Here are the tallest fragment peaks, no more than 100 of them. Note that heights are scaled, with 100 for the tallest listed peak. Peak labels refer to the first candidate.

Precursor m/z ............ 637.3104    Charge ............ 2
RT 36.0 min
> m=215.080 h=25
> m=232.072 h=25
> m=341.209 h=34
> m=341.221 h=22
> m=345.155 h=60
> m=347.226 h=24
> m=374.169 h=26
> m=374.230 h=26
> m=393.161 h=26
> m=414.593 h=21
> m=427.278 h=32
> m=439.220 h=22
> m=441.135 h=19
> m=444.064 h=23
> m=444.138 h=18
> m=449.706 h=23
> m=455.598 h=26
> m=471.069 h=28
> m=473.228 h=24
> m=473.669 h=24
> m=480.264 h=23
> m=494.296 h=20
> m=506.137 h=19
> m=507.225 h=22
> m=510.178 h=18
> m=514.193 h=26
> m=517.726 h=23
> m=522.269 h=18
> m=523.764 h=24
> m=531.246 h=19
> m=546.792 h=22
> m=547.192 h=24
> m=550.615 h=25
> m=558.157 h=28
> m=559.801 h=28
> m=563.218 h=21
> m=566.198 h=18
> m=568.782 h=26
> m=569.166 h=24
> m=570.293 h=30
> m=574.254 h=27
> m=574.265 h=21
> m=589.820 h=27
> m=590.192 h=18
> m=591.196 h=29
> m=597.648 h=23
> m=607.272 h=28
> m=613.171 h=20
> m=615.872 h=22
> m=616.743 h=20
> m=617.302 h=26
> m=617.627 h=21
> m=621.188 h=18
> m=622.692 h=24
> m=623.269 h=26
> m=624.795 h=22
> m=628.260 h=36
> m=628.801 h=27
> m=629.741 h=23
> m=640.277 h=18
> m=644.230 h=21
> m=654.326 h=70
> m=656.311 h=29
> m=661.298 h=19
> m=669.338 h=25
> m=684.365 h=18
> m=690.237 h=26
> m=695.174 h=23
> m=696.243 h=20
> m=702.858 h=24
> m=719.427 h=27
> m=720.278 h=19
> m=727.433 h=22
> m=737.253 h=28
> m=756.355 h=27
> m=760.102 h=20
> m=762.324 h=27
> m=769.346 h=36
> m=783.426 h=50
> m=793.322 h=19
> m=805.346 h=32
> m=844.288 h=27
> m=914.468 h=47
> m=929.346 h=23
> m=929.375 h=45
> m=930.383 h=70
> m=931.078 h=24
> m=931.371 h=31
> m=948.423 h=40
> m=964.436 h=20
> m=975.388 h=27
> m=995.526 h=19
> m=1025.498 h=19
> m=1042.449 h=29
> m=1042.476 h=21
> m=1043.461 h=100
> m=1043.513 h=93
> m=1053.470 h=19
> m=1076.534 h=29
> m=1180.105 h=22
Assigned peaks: 341.22 = y3; 522.27 = y9^2+; 628.80 = precursor-NH3^2+; 783.43 = y7; 805.35 = b7; 914.47 = y8; 1025.50 = y9-H2O; 1043.51 = y9
Sequences that fit:
* VMEMNSIQPPK (low, 60%)
Neutral mass: 1272.606 Da

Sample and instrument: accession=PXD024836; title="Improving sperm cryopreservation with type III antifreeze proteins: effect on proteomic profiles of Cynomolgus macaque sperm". Experimental condition: organism: Macaca fascicularis; material: sperm. The digestion used trypsin. The data come from timsTOF Pro.